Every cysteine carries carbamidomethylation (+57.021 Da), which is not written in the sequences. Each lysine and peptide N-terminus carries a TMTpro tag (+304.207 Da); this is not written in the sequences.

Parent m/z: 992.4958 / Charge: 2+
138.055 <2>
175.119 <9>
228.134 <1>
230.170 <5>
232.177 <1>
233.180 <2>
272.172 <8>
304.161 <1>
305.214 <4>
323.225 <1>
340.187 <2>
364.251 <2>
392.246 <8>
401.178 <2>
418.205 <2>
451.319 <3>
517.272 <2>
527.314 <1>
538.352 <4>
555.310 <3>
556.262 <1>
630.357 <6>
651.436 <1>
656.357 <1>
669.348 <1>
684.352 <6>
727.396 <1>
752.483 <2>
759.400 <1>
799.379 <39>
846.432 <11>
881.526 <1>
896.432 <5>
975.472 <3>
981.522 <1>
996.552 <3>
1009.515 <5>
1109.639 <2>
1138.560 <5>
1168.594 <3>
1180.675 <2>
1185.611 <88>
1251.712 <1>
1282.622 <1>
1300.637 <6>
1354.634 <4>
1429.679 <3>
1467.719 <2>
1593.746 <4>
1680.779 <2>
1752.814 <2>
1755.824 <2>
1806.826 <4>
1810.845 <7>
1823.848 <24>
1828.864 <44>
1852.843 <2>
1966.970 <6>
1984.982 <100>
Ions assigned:
ion	m/z
y1 +R	175.12
y2 +E	304.16
y3 +N	418.21
y4 +V	517.27
y5 +I	630.36
y6 +E	759.40
y7 +S	846.43
y8 +E	975.47
y10 +PI	1185.61
y11 +D	1300.64
y12 +E	1429.68
b1 +S	392.25
b2 +Y	555.31
b3 +E	684.35
b4 +D	799.38
b5 +P	896.43
b6 +I	1009.52
b7 +E	1138.56
b9 +SE	1354.63
b10 +I	1467.72
y3-NH3	401.18
y10-NH3	1168.59
y11-H2O	1282.62
a1	364.25
a2	527.31
a3	656.36
a6	981.52
int PIE	340.19
int PIESE	556.26
int PIESEI	669.35
tag ion	305.21
Proposed sequence: SYEDPIESEIVNER
How sure: very high
Theoretical neutral mass: 1982.9758 Da | Error: +0.7 ppm | Intensity explained: 49% | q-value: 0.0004 | Source protein: Armadillo repeat protein deleted in velo-cardio-facial syndrome isoform X1 (ARVCF, A0A9F5MR08) | Stretches of unproven order: none

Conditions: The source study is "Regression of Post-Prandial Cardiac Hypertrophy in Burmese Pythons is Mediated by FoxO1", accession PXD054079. In terms of species, the sample is from Python bivittatus. Recorded for this sample: material: heart ventricle tissue; mixed: pooled feeding timepoints (TMT multiplex). Digestion was done with trypsin. Recorded on Q Exactive HF-X. Processing: isotope clusters collapsed and converted to charge 1; other peaks left as measured.